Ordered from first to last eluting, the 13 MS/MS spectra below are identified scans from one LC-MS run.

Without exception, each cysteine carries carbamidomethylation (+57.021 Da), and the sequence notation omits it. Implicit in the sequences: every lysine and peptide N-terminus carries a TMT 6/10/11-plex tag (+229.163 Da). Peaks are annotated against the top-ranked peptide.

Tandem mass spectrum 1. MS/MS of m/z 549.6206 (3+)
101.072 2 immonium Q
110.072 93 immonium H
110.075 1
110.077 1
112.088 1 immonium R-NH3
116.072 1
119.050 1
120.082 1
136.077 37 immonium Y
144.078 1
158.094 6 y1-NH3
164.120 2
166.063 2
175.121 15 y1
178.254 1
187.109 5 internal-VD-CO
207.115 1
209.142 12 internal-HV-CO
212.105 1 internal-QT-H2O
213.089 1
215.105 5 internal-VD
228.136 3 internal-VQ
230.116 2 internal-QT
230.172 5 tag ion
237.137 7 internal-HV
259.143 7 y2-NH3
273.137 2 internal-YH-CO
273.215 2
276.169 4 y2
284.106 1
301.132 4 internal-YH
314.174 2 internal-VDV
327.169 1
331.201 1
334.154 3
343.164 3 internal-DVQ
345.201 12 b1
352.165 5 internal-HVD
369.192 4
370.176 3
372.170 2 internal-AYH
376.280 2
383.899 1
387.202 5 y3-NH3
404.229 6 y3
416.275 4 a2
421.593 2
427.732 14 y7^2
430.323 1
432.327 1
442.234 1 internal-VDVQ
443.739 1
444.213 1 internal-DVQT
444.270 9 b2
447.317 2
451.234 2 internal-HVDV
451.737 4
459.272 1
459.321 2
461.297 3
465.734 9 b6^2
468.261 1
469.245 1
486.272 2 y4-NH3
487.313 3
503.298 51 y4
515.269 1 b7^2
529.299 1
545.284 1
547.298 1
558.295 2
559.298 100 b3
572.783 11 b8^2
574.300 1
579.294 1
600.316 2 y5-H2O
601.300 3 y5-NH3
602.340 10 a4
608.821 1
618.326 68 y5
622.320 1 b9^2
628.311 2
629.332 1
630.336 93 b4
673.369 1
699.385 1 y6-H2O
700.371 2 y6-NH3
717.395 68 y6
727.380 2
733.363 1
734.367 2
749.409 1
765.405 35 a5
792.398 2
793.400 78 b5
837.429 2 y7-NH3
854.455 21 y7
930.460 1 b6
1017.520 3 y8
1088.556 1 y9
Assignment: DVDAYHVDVQTR
Confidence: 0.99
Intensity explained: 91%
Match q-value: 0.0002
Neutral mass: 1645.840 Da

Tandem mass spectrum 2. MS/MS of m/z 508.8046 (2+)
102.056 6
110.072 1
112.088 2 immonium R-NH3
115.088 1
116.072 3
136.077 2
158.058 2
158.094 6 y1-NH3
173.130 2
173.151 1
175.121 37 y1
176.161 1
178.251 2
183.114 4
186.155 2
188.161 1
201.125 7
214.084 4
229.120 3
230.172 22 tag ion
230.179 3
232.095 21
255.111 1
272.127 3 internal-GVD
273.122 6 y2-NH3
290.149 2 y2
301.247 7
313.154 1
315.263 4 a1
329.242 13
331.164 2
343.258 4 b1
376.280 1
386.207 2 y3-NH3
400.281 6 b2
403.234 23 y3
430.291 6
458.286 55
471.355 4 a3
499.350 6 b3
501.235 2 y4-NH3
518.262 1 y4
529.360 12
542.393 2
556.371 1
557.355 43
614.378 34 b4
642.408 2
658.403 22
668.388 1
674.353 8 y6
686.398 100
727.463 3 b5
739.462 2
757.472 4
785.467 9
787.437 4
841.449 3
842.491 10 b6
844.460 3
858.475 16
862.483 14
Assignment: LGVDLDR
Confidence: 0.99
Intensity explained: 32%
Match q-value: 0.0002
Neutral mass: 1015.595 Da

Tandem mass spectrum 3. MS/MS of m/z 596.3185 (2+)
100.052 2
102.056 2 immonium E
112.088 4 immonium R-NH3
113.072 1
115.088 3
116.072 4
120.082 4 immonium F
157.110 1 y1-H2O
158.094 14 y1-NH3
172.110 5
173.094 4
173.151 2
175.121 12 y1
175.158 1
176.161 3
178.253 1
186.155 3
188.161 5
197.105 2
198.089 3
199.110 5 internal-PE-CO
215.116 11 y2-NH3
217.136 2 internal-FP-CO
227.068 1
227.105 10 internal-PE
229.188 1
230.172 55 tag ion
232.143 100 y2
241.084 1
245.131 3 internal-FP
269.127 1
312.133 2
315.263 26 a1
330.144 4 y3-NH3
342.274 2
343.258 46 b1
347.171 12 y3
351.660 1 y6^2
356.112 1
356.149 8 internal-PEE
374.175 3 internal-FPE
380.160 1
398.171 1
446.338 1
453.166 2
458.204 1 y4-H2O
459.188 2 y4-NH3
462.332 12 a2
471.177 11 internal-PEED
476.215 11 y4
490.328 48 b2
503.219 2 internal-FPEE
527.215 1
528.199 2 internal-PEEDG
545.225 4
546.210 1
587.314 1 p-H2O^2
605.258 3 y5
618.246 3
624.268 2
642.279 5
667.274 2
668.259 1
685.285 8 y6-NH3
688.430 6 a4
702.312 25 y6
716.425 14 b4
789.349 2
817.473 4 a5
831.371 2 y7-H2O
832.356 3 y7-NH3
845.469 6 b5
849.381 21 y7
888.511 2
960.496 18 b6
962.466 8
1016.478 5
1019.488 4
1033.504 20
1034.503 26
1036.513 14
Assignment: LFPEEDGR
Confidence: 0.99
Intensity explained: 77%
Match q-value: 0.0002
Neutral mass: 1190.622 Da

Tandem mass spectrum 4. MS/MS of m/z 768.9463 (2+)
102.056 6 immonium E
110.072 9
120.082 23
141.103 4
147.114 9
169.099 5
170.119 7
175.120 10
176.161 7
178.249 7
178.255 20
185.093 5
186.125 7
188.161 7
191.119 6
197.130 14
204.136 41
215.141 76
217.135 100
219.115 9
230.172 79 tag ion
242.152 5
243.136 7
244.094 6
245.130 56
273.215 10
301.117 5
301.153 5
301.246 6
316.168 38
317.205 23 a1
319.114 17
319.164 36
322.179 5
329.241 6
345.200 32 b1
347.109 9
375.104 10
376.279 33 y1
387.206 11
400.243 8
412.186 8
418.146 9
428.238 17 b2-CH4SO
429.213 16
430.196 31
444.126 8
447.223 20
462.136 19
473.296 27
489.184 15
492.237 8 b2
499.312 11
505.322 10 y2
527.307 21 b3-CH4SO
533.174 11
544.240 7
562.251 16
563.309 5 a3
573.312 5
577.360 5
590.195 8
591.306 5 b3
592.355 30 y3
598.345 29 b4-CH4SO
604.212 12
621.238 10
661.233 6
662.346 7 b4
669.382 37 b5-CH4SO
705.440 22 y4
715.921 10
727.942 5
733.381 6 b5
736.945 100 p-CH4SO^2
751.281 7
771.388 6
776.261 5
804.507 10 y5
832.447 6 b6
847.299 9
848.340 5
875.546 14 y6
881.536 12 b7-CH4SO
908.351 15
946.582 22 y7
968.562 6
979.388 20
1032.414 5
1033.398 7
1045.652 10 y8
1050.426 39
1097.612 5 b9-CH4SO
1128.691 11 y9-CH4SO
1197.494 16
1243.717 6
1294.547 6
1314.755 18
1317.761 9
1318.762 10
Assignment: DM(+15.99)VAAVLSEK
Confidence: 0.90
Intensity explained: 35%
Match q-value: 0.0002
Neutral mass: 1535.878 Da

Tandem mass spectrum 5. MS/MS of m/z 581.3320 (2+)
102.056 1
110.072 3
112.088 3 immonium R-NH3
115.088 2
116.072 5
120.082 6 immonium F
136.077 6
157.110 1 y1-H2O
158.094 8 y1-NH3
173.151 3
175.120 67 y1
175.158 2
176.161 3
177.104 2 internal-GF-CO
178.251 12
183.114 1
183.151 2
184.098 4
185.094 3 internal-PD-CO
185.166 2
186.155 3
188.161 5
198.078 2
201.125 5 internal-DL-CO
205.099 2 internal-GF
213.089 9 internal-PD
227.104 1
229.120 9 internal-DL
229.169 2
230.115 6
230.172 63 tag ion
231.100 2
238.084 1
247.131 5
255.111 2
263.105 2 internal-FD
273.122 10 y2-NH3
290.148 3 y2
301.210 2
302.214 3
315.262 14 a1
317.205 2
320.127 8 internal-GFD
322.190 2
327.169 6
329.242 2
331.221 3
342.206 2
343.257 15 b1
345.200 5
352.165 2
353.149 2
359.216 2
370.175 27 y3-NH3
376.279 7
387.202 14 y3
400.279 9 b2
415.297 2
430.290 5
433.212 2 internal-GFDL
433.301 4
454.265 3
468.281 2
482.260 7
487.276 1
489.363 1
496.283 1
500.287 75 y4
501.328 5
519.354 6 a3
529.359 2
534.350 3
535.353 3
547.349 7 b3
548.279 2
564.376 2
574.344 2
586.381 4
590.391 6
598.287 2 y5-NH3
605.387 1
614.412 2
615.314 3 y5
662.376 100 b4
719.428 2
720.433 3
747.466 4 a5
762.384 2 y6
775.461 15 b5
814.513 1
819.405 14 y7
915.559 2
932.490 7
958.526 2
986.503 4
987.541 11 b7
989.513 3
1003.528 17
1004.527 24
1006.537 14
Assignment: IGFDLPDR
Confidence: 0.99
Intensity explained: 67%
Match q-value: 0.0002
Neutral mass: 1160.649 Da

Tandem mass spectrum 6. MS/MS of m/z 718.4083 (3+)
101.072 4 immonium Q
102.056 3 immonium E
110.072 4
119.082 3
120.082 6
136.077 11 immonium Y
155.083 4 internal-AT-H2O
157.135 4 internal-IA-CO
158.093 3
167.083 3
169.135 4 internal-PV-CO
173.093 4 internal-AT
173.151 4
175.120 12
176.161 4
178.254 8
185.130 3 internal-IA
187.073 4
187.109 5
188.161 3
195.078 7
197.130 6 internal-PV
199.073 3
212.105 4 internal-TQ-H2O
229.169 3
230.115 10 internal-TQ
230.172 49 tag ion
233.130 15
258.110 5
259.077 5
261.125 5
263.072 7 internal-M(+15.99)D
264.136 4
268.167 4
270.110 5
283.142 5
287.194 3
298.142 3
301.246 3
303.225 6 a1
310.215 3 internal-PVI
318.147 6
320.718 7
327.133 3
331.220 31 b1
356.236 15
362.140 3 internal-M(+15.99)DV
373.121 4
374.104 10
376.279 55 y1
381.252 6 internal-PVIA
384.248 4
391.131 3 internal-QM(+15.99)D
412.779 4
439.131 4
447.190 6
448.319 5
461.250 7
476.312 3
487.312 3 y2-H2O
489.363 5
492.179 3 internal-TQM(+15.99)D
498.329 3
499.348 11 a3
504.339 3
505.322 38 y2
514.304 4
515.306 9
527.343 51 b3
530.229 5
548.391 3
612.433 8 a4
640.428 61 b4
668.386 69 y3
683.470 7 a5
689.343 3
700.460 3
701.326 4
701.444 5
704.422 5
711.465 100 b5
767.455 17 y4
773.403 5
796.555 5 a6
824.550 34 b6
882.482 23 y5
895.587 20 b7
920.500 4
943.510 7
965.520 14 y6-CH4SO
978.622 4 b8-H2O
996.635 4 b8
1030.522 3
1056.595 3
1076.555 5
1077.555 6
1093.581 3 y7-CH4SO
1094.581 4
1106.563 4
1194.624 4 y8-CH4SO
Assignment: TPVIALATQM(+15.99)DVYEK
Confidence: 0.99
Intensity explained: 70%
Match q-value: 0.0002
Neutral mass: 2152.203 Da

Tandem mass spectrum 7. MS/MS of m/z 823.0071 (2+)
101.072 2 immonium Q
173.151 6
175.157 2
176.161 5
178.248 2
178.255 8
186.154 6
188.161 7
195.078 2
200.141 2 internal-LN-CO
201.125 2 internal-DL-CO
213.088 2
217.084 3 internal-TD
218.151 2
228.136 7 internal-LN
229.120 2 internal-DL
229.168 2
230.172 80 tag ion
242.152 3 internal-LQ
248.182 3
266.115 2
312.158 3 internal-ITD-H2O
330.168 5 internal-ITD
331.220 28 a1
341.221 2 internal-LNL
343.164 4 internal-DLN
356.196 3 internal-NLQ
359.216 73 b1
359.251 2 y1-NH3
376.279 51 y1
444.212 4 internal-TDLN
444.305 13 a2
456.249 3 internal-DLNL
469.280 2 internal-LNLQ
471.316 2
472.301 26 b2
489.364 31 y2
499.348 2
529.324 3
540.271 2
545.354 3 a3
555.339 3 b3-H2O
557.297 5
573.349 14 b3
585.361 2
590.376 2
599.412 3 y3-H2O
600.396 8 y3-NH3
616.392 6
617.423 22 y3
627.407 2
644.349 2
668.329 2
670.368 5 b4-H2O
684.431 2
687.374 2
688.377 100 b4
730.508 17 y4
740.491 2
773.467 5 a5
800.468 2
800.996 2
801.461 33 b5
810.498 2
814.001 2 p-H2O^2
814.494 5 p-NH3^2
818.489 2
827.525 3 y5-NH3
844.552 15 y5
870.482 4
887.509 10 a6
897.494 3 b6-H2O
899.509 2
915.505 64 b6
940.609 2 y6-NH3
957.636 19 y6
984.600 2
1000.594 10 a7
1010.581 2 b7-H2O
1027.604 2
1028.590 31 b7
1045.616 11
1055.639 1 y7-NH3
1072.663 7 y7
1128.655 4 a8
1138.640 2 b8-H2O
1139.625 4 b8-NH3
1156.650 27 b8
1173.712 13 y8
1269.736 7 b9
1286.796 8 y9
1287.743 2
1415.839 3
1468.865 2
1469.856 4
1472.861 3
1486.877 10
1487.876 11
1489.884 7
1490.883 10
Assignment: EITDLNLQIK
Confidence: 0.99
Intensity explained: 83%
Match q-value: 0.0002
Neutral mass: 1644.000 Da

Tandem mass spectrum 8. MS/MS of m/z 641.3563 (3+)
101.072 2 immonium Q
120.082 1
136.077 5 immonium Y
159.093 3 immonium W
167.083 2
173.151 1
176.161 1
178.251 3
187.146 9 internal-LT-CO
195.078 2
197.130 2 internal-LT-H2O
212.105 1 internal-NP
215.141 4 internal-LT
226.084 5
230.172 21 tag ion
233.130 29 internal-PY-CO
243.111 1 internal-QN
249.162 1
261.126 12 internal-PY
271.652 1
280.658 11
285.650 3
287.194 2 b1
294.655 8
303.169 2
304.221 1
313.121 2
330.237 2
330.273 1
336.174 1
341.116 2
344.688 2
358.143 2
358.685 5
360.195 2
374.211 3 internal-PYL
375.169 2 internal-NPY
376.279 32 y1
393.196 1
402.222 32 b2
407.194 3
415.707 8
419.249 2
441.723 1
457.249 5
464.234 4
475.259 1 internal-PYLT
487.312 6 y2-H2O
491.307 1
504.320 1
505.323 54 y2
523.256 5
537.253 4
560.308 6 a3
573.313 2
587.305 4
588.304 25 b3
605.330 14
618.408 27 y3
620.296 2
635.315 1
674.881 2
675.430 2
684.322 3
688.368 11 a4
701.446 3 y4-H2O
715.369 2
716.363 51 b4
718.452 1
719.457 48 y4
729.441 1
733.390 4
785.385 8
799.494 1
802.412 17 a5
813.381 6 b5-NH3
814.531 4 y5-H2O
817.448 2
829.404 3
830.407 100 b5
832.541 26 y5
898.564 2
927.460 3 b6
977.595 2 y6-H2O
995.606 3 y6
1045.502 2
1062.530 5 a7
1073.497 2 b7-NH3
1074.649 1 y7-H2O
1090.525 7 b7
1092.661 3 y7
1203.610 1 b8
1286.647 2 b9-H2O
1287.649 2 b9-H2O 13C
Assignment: GDWQNPYLTLEK
Confidence: 0.99
Intensity explained: 79%
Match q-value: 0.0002
Neutral mass: 1921.047 Da

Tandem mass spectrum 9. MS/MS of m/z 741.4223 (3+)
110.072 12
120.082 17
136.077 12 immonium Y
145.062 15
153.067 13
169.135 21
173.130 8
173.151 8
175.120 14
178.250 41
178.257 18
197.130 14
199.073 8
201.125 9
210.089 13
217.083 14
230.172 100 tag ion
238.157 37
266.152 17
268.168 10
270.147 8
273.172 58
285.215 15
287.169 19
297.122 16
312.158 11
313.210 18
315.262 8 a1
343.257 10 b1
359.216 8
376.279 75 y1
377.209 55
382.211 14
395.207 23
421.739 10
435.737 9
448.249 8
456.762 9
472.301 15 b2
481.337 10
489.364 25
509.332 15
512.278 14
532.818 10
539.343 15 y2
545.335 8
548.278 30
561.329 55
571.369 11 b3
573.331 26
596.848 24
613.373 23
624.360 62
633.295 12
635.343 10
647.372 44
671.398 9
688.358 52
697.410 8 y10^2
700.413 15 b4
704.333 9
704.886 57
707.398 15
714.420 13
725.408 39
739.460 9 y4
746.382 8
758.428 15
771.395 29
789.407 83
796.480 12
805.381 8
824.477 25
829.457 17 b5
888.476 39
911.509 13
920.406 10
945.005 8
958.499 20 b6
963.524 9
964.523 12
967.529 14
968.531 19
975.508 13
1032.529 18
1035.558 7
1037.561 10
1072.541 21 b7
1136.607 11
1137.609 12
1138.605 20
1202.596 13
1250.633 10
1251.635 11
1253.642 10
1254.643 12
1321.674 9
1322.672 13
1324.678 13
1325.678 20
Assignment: LEVEEENVQAISLYK
Confidence: 0.99
Intensity explained: 17%
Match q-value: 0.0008
Neutral mass: 2221.245 Da

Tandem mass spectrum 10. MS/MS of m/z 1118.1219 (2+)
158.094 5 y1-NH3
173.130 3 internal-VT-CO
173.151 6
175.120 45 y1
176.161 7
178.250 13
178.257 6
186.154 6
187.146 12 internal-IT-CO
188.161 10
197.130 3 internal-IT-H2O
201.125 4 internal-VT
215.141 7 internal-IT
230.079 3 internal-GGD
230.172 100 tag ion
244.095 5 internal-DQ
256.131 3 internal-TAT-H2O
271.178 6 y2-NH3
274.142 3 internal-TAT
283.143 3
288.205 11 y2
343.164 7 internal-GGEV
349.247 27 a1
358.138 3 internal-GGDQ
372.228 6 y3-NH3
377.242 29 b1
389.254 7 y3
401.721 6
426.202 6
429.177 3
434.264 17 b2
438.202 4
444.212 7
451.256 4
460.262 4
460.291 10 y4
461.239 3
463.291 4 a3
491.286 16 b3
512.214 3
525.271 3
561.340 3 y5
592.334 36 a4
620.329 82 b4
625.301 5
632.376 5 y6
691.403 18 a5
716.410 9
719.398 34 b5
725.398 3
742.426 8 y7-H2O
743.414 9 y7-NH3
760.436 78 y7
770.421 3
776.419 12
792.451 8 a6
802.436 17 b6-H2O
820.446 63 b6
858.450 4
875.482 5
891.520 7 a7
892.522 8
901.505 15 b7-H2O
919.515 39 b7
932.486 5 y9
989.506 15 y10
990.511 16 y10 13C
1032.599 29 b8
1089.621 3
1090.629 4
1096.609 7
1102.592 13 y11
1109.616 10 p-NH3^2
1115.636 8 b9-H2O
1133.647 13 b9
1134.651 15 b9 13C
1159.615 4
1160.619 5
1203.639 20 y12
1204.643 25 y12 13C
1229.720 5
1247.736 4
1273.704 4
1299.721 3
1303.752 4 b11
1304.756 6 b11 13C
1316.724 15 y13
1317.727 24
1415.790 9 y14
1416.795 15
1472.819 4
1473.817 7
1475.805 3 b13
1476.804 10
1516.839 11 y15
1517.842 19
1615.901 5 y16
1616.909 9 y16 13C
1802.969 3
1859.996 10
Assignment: FGGEVTVITLGGDQATATIR
Confidence: 0.99
Intensity explained: 78%
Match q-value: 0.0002
Neutral mass: 2234.229 Da

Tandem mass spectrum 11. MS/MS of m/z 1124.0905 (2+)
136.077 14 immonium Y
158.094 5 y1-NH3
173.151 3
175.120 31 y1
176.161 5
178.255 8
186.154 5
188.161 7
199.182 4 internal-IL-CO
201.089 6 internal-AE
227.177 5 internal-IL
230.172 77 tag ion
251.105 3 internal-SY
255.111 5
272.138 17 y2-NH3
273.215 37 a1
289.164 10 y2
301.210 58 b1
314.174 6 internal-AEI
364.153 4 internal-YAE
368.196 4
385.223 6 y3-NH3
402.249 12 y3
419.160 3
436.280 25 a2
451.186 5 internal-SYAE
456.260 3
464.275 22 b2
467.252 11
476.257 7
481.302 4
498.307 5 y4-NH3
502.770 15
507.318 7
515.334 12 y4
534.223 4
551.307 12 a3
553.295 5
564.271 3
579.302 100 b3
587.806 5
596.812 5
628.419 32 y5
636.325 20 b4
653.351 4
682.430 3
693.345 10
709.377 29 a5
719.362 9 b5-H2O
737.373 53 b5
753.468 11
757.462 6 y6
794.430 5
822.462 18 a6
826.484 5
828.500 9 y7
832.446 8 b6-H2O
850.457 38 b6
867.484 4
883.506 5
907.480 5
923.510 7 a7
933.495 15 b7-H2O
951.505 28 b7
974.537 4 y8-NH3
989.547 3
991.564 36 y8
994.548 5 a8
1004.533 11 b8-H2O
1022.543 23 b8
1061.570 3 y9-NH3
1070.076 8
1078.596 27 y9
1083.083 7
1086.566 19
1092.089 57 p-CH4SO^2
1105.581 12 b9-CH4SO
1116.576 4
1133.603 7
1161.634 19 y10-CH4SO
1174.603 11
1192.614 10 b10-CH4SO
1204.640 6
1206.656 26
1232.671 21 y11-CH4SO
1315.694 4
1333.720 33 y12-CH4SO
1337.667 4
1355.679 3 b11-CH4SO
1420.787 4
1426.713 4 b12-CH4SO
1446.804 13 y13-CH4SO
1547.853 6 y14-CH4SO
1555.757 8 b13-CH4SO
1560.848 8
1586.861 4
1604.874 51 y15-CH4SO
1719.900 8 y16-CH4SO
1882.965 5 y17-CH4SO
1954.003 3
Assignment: AYDGTITAM(+15.99)SYAEILLNR
Confidence: 0.99
Intensity explained: 80%
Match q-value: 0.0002
Neutral mass: 2246.166 Da

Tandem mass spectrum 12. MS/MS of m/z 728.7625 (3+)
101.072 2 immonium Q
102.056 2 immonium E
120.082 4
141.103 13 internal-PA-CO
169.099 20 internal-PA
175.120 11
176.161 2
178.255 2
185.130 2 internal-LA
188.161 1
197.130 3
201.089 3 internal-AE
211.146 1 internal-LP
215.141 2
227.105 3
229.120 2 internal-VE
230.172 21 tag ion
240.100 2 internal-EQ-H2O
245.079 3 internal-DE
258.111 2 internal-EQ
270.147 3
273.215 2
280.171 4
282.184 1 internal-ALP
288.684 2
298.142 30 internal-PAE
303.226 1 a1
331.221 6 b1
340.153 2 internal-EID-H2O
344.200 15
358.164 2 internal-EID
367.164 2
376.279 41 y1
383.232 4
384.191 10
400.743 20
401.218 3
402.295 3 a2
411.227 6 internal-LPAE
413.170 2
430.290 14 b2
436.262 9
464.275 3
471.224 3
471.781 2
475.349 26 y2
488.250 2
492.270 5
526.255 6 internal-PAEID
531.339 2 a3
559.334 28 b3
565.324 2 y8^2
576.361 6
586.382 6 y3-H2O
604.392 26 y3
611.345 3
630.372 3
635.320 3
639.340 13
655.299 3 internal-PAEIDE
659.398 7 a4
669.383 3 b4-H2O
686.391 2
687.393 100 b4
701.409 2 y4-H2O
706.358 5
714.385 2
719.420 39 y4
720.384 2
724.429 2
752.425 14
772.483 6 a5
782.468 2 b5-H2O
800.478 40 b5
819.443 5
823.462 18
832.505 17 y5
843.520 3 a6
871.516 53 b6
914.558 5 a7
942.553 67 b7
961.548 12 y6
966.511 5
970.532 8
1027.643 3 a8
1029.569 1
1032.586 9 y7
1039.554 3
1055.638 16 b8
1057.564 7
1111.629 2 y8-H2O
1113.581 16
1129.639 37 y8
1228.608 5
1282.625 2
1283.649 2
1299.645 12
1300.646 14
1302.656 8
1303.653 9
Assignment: TVEQLAALPAEIDEVK
Confidence: 0.99
Intensity explained: 71%
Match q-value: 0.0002
Neutral mass: 2183.266 Da
Probably mixed in: DFFLAFSPER [z=2] - y1 175.120, y3 401.218, y4 488.250, b2 492.270, y5 635.320, b3 639.340, y6 706.358, b4 752.425, y7 819.443, b5 823.462, y8 966.511, b6 970.532, b7 1057.564, y9 1113.581

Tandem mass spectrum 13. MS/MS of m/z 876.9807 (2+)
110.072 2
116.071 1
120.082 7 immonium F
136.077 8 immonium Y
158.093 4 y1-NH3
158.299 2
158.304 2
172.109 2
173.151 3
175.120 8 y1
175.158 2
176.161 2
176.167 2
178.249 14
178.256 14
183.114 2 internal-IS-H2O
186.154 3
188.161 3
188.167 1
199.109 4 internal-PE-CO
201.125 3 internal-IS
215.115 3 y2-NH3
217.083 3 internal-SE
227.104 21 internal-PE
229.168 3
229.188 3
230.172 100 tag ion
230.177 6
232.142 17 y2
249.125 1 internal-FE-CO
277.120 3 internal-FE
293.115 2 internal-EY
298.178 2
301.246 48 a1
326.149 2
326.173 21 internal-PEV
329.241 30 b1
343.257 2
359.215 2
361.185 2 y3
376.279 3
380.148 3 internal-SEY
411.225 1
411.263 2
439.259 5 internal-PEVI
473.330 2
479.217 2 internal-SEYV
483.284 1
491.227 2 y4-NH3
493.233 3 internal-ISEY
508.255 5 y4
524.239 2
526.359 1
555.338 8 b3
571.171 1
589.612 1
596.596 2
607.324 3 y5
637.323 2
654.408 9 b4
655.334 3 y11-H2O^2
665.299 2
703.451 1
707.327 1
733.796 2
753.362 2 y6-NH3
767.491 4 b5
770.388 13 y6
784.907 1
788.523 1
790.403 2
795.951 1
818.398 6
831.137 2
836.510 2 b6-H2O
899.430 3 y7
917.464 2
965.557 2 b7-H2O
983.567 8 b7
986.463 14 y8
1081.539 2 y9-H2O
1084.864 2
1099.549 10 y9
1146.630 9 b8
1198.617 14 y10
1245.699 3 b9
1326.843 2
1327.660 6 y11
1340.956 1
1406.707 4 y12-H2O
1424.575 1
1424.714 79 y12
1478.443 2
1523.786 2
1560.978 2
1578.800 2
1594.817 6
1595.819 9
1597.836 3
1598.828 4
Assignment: VPEVISEYVFEGR
Confidence: 0.99
Intensity explained: 77%
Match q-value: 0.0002
Neutral mass: 1751.947 Da

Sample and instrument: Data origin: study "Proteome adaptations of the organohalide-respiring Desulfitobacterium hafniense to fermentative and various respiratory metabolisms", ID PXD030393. Sample from Desulfitobacterium hafniense DCB-2. Sample conditions: strain: DCB-2; material: cells; extract: OFF-Gel peptide fraction; fraction: 01. Enzyme used for proteolysis: trypsin. Spectra were recorded on Orbitrap Fusion Lumos using HCD fragmentation.